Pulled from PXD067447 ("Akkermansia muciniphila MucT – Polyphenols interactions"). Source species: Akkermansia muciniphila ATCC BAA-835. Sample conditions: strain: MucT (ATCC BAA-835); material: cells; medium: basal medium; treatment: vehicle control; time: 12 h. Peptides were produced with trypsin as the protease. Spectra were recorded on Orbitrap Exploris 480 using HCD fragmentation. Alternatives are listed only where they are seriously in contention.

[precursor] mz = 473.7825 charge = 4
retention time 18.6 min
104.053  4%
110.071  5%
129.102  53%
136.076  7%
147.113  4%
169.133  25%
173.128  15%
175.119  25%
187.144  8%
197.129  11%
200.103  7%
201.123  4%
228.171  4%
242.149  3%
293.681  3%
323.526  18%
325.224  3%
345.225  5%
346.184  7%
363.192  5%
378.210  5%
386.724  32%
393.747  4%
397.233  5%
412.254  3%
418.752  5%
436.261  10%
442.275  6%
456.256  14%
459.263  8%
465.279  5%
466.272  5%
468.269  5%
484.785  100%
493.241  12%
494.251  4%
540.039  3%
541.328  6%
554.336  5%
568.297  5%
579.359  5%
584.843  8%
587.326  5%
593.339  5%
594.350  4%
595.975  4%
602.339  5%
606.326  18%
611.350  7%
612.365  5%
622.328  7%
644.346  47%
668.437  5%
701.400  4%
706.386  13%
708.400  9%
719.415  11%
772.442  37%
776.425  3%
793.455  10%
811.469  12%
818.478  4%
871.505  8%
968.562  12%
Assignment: AQKPVSLSIPVKGGQQVR (confidence 0.99)
PTMs: none
Chemical formula: C83H146N26O24
Theoretical neutral mass: 1891.1003 Da
Share of listed intensity explained: 60%
Cleavages seen: 10 of 17
Species: Akkermansia muciniphila
Explained peaks: 175.12 -> y1 | 587.33 -> y5 | 644.35 -> y6 | 772.44 -> y7 | 386.72 -> y7^2 | 871.51 -> y8 | 436.26 -> y8^2 | 968.56 -> y9 | 484.79 -> y9^2 | 323.53 -> y9^3 | 541.33 -> y10^2 | 584.84 -> y11^2 | 200.10 -> b2 | 611.35 -> b6 | 811.47 -> b8 | 378.21 -> y7-NH3^2 | 593.34 -> b6-H2O | 793.46 -> b8-H2O | 397.23 -> b8-H2O^2 | 169.13 -> internal-PV-CO | 173.13 -> internal-SL-CO | 197.13 -> internal-PV | 201.12 -> internal-SL | 228.17 -> internal-VK | 325.22 -> internal-KPV | 412.25 -> internal-KPVS